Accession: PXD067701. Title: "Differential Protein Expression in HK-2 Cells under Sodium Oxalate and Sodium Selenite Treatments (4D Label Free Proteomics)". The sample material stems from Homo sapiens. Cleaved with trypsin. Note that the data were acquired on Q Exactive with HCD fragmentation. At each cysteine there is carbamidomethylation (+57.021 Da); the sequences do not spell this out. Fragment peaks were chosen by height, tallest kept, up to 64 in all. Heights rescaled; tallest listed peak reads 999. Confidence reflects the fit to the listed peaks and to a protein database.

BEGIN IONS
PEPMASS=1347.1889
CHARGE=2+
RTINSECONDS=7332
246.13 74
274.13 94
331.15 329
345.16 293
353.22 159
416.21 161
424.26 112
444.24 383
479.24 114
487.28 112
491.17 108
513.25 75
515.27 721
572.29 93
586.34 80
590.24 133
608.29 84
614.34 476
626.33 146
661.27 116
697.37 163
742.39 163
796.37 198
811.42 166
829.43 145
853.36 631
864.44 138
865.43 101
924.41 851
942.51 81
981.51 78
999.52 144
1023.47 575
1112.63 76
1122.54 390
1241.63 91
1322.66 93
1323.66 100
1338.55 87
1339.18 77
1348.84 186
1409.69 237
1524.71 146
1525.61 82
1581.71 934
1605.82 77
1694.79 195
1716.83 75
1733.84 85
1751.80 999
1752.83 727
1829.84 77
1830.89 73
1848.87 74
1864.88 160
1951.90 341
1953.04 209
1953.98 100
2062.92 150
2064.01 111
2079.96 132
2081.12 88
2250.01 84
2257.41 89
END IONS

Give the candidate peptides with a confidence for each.
AVCLAVQSIGIGDSSIVVAGGMENMSK (firm)

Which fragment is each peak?
331.15 -> b3 | 345.16 -> internal CLA | 444.24 -> b4 | 487.28 -> a5 | 515.27 -> b5 | 586.34 -> a6 | 608.29 -> y5 | 614.34 -> b6 | 742.39 -> b7 | 811.42 -> b8-H2O | 829.43 -> b8 | 853.36 -> y8 | 924.41 -> y9 | 942.51 -> b9 | 981.51 -> b10-H2O | 999.52 -> b10 | 1023.47 -> y10 | 1112.63 -> b11 | 1122.54 -> y11 | 1322.66 -> y13 | 1323.66 -> y13 isotope | 1409.69 -> y14 | 1524.71 -> y15 | 1581.71 -> y16 | 1694.79 -> y17 | 1733.84 -> y18-H2O | 1751.80 -> y18 | 1864.88 -> y19

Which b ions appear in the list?
b3, b4, b5, b6, b7, b8, b9, b10 and b11.